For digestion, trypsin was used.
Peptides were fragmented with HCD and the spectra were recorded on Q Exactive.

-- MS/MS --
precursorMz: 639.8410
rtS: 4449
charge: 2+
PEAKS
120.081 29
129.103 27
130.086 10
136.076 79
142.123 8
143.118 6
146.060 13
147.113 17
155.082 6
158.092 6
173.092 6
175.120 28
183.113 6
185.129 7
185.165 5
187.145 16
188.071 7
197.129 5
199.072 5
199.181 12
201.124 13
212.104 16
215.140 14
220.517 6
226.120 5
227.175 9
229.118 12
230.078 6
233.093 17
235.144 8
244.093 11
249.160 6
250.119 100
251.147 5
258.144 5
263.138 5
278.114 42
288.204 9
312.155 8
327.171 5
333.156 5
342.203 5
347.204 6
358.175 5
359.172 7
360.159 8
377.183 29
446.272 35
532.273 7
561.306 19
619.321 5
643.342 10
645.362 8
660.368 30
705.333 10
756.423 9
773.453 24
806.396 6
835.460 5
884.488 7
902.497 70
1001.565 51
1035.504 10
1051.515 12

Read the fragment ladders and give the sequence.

The precursor appears at m/z 639.8410 with charge 2+; its neutral mass is 1277.667 Da.

y-ion series, C-terminus onward, starting at 19.018 (water plus a proton):
y1 175.120: +156.102 = R
y3 347.204: +172.084 = a gap consistent with A + T
y4 446.272: +99.068 = V
y5 561.306: +115.034 = D
y6 660.368: +99.062 = V
y7 773.453: +113.085 = L/I
y8 902.497: +129.044 = E
y9 1001.565: +99.068 = V
What remains between the final y ion and the whole peptide (MH+)? 277.11 = a gap consistent with N + Y

With a proton (1.007) as the starting point, the b ladder from the N-terminus reads:
b2 278.114: +277.107 = a gap consistent with N + Y
b3 377.183: +99.069 = V

That gives <277.107>VELVDV<172.084>R; these steps do not settle the rest. Mass does not tell L from I, so L stands for either.

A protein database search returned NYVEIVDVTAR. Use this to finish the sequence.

277.107 Da is NY, whose residues add up to 277.106.
172.084 Da is TA, whose residues add up to 172.085.
Its calculated mass is 1277.662 Da, and the precursor gives 1277.667.

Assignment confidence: confident
Peak labels: 136.08 imm Y | 155.08 internal-TA-H2O | 158.09 y1-NH3 | 173.09 internal-TA | 175.12 y1 | 183.11 internal-VT-H2O | 201.12 internal-VT | 229.12 internal-VE | 235.14 internal-YV-CO | 250.12 a2 | 263.14 internal-YV | 278.11 b2 | 342.20 internal-VEI | 347.20 y3 | 359.17 b3-H2O | 360.16 b3-NH3 | 377.18 b3 | 446.27 y4 | 561.31 y5 | 643.34 y6-NH3 | 660.37 y6 | 756.42 y7-NH3 | 773.45 y7 | 884.49 y8-H2O | 902.50 y8 | 1001.57 y9